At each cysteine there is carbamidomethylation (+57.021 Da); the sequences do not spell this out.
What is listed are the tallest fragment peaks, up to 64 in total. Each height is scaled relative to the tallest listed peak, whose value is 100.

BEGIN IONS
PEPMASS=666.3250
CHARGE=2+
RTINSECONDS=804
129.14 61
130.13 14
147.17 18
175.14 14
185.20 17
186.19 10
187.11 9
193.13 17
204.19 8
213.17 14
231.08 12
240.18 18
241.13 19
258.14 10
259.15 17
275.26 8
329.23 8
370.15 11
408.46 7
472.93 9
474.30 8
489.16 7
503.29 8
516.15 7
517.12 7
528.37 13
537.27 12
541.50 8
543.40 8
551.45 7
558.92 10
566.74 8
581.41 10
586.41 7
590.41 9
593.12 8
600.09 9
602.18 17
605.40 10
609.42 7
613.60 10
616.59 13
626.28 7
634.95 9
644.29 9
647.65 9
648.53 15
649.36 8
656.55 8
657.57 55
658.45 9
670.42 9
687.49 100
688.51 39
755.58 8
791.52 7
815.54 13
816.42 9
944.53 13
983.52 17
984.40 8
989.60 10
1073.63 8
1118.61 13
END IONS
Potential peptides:
1) EEEEKPSLSQR	secure
Modified residues: none
Chemical formula: C54H90N16O23
Precursor mass error: -0.8 ppm
Share of listed intensity explained: 43%
Neutral mass: 1330.635 Da
Order taken from the database: L8-Q10
Interpreted peaks:
  687.49 y6
  657.57 parent-18(2+)
  688.51 y6+i
  241.13 b2-18
  259.15 b2
  175.14 y1
  815.54 y7
  944.53 y8
  231.08 a2
  537.27 y9(2+)
  370.15 b3-18
  590.41 y5
  816.42 y7+i
  670.42 y6-17
  472.93 y8(2+)
  1073.63 y9
  503.29 y4
  517.12 b4
  408.46 y7(2+)
  489.16 a4

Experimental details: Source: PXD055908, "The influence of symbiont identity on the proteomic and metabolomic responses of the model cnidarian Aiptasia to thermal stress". The sample was obtained from Exaiptasia diaphana. Sample details: material: host tissue fraction (symbionts removed). The digest was prepared with trypsin. These are HCD spectra acquired on Orbitrap Fusion Lumos. Expect fragment mass errors of up to 0.5 m/z.